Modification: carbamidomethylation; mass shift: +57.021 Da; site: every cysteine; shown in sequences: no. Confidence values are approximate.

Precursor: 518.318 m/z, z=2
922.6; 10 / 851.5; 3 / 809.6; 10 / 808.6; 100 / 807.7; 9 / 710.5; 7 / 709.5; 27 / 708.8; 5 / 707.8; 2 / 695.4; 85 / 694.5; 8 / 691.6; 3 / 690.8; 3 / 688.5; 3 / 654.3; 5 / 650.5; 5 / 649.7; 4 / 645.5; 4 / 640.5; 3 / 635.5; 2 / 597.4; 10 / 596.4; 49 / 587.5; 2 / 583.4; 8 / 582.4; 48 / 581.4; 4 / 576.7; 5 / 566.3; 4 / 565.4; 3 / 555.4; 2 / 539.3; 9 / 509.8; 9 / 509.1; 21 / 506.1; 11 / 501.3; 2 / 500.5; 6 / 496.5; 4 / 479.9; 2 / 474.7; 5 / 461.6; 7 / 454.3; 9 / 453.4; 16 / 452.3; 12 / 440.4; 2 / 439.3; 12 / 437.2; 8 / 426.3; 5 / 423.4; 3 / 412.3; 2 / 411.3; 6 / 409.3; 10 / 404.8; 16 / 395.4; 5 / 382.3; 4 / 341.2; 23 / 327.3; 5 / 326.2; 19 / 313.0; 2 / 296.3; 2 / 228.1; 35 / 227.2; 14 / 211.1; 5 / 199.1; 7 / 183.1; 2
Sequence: INILEANIK[+8.0142]
Estimated confidence: near certain, 99%
Theoretical neutral mass: 1034.6215 Da | Share of listed intensity explained: 53% | Source protein: Methionine import ATP-binding protein MetN 2 (metN2, Q99VG8) | Residues: 291-299 | Measured neutral mass: 1034.621 Da | Residues the ladder does not order: N7-K9
Identified fragments: 808.6 is y7 | 695.4 is y6 | 582.4 is y5 | 228.1 is b2 | 341.2 is b3 | 453.4 is y4 | 404.8 is y7++ | 227.2 is y4++ | 809.6 is y7 isotope | 922.6 is y8 | 454.3 is b4 | 426.3 is a4 | 211.1 is b2-NH3 | 382.3 is y3 | 566.3 is b5-NH3 | 555.4 is a5

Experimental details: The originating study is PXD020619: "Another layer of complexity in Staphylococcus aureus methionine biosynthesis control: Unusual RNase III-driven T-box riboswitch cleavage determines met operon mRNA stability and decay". Sample species: Staphylococcus aureus subsp. aureus str. Newman. Proteins were proteolysed with trypsin. Fragmentation: CID. Fragment masses are of low resolution, good to about 0.5 m/z.